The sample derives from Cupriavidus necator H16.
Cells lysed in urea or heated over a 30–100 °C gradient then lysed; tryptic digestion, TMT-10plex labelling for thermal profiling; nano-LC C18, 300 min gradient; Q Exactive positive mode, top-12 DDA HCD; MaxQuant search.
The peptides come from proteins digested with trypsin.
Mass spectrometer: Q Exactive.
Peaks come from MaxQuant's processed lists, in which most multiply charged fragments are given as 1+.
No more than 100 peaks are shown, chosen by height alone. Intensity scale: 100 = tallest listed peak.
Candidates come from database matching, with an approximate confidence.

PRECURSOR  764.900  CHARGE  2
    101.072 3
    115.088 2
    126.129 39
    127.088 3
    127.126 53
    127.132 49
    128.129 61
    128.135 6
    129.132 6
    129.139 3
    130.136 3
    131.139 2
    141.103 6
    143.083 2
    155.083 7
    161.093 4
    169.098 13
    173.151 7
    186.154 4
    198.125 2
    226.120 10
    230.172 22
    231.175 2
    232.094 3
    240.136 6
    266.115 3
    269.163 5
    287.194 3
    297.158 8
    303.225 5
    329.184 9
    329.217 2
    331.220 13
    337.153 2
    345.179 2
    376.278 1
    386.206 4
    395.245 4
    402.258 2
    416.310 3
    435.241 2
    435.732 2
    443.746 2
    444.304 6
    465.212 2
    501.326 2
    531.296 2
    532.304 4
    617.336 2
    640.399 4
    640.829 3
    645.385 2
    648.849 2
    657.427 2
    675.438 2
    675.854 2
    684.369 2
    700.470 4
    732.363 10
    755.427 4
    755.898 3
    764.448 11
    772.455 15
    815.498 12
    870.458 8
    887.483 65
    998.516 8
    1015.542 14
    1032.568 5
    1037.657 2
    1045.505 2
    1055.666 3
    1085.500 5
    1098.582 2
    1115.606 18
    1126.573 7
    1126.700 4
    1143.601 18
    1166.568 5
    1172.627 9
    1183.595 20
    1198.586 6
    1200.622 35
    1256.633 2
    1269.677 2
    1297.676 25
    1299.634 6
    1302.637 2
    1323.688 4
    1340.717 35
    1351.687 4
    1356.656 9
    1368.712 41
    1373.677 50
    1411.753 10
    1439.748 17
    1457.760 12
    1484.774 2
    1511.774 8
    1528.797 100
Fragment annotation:
Q immonium 101.07
tag reporter 126.13
internal-GP-CO 127.09
tag reporter 127.13
tag reporter 127.13
tag reporter 128.13
tag reporter 128.14
tag reporter 129.13
tag reporter 129.14
tag reporter 130.14
tag reporter 131.14
internal-PA-CO 141.10
y2-H2O 143.08
internal-GP 155.08
y2 161.09
internal-PA 169.10
internal-GPA 226.12
whole tag 230.17
whole tag iso1 231.18
internal-PAA 240.14
internal-GPAA 297.16
a1 303.23
y4 329.18
b1 331.22
y5 386.21
a2 416.31
b6-H2O^2 435.24
b6-NH3^2 435.73
b2 444.30
b3 501.33
b4-NH3 640.40
b10-NH3^2 640.83
b4 657.43
b11-H2O^2 675.85
b5-NH3 755.43
precursor-H2O^2 755.90
b5 772.46
b6-NH3 870.46
b6 887.48
b7-NH3 998.52
b7 1015.54
y11 1085.50
a8 1115.61
b8-NH3 1126.57
b8 1143.60
a9 1172.63
b9-NH3 1183.60
y12 1198.59
b9 1200.62
a10 1269.68
b10 1297.68
a11 1340.72
b11-NH3 1351.69
b11 1368.71
a12 1411.75
b12 1439.75
precursor 1528.80
Interpretation: [+229.1629]-TIGRDDQQGPAAA
Conf.: 0.99
Modifications: a TMT 6/10/11-plex tag on the N-terminus | Theoretical neutral mass: 1527.7844 Da | Explained intensity: 79% | Cleavages seen: 12 of 12 | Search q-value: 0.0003 | Neutral mass: 1527.785 Da | Termini: one end was not made by the enzyme